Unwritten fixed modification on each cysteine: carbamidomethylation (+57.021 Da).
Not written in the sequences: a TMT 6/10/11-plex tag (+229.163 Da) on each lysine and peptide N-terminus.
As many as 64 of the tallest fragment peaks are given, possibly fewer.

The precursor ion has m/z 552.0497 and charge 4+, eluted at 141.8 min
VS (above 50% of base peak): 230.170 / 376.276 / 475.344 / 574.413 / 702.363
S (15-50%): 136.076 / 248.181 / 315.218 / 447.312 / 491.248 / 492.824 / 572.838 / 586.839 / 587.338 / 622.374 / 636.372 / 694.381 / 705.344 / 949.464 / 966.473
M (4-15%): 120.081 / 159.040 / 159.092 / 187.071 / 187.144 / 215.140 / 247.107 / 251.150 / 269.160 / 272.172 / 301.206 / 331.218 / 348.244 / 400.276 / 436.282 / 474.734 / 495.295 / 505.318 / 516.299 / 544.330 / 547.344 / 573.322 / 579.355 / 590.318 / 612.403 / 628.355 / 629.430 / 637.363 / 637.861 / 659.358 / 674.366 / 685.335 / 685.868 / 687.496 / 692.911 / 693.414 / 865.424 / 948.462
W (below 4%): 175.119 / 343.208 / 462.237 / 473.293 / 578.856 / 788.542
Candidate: TCVDINECLLEPRK
ID confidence: confident
Formula: C88[13C]8H163N23[15N]2O29S2 | Error: -0.1 ppm | Matched intensity: 35% | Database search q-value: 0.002 | Observed mass: 2204.170 Da | Residues the ladder does not order: L10-E11, P12-R13
Ion assignments: whole tag = 230.170; y3(2+) = 315.218; b1 = 331.218; y1 = 376.276; y5(2+) = 436.282; b2 = 491.248; y6(2+) = 492.824; y7(2+) = 572.838; b3 = 590.318; y3-17 = 612.403; y8-18(2+) = 628.355; y3 = 629.430; y8(2+) = 637.363; y8(2+) 13C = 637.861; y9-17(2+) = 685.868; y9(2+) = 694.381; b4 = 705.344

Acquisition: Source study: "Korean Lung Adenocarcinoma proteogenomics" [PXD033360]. Material from Homo sapiens was analysed. Recorded for this sample: material: lung tissue; clinical group: never-smoker lung adenocarcinoma without EGFR or ALK alteration; extract: tryptic peptides, high-pH reversed-phase fraction, global proteome; fraction: 15. Protease for the digest: trypsin. The peptide ions were fragmented by HCD; the mass spectrometer was Q Exactive.